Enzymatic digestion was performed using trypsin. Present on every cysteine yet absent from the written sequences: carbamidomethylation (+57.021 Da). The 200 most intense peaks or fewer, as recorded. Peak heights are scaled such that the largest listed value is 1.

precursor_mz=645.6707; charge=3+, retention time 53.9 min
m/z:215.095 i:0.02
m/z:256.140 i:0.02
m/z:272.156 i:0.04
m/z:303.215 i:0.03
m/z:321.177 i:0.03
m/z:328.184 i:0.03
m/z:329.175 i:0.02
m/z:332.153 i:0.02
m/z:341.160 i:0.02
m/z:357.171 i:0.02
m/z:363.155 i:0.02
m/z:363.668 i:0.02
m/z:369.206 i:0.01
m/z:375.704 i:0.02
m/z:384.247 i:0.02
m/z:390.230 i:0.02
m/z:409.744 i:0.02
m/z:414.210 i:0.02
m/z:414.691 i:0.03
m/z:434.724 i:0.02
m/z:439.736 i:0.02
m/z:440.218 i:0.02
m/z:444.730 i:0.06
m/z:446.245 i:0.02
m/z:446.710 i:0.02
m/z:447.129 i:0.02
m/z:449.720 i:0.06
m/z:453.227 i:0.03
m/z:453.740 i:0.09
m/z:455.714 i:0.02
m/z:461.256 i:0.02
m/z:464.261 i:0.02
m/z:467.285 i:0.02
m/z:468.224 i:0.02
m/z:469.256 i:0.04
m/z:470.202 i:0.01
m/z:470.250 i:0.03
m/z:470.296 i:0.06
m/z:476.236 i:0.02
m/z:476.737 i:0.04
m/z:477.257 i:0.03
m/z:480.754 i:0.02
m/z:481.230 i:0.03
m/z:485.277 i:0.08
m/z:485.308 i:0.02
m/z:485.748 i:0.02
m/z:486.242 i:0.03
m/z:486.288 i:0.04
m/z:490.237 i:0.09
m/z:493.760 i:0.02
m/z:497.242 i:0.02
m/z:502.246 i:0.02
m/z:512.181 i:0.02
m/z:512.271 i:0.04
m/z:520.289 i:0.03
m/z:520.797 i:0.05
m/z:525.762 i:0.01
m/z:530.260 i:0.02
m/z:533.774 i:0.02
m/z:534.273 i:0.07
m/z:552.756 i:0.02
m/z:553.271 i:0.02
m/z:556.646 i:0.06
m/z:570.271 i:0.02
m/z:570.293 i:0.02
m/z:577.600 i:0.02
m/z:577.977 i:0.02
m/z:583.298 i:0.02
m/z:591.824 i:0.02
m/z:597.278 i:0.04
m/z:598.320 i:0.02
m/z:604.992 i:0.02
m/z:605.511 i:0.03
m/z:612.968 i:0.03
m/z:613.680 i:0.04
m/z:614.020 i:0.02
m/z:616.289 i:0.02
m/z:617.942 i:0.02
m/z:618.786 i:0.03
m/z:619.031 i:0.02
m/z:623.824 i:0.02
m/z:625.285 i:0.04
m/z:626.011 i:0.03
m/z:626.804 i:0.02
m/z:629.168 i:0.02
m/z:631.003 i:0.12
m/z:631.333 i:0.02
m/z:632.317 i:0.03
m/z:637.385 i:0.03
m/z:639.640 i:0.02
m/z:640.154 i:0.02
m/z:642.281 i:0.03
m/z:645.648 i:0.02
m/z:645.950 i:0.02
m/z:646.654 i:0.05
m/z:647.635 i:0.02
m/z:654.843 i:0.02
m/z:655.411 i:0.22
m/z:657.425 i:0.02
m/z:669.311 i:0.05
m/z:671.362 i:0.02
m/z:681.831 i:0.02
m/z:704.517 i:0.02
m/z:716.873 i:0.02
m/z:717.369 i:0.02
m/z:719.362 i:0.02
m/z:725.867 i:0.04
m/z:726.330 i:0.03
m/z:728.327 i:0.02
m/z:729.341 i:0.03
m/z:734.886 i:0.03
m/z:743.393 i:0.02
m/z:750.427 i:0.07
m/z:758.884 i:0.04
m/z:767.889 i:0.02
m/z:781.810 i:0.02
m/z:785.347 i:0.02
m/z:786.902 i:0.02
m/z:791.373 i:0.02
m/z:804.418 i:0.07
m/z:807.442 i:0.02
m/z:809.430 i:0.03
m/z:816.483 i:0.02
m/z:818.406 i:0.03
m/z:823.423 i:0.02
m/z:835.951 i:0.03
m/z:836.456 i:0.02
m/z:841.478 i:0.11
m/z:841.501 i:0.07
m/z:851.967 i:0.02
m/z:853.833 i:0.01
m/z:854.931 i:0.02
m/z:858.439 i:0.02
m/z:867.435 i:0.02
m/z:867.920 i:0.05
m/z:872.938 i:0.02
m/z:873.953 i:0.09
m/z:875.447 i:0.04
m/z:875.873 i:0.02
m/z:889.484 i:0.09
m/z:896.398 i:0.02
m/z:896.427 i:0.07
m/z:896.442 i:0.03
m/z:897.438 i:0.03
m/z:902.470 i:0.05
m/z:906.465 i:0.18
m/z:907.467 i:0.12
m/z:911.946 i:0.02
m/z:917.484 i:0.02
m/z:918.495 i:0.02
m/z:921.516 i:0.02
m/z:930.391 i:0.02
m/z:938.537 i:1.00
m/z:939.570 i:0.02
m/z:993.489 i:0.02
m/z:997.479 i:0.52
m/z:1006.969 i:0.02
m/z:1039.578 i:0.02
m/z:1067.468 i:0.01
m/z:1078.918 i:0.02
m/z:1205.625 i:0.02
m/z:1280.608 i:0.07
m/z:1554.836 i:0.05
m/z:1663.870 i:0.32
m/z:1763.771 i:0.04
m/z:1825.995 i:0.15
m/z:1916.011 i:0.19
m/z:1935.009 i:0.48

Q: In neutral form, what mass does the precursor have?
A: It comes to 1933.990 Da, via (m/z − 1.00728) × 3.

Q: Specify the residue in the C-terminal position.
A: The residue is leucine or isoleucine (L/I).

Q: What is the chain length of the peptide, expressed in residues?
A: 19 amino acid residues.

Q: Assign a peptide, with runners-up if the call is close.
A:
1. TGIGRPGPCTPWGKPALGL, 0.99

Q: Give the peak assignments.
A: b3 at 272.16, b4 at 329.18, internal-PWG at 341.16, b9-NH3²⁺ at 440.22, y9-NH3²⁺ at 461.26, y5 at 470.30, b5 at 485.28, b10-H2O²⁺ at 490.24, y10²⁺ at 520.29, y7 at 655.41, b13²⁺ at 669.31, y14-H2O²⁺ at 716.87, y14-NH3²⁺ at 717.37, y14²⁺ at 725.87, y16-H2O²⁺ at 823.42, y8 at 841.50, b17²⁺ at 873.95, b9 at 896.44, b9 isotope at 897.44, b18²⁺ at 902.47, y18²⁺ at 917.48, y9-NH3 at 921.52, y9 at 938.54, b10 at 997.48, y10 at 1039.58, b12 at 1280.61, y16 at 1663.87, parent at 1935.01

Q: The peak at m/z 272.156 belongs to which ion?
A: It is b3 at m/z 272.156: the first 3 residues (TGI), charge 1+.

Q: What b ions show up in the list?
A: b3, b4, b5, b9, b10, b12, b13, b17 and b18.

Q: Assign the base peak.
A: What appears at m/z 938.537 is y9, namely the last 9 residues (PWGKPALGL), charge 1+.

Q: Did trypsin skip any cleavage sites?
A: Zero.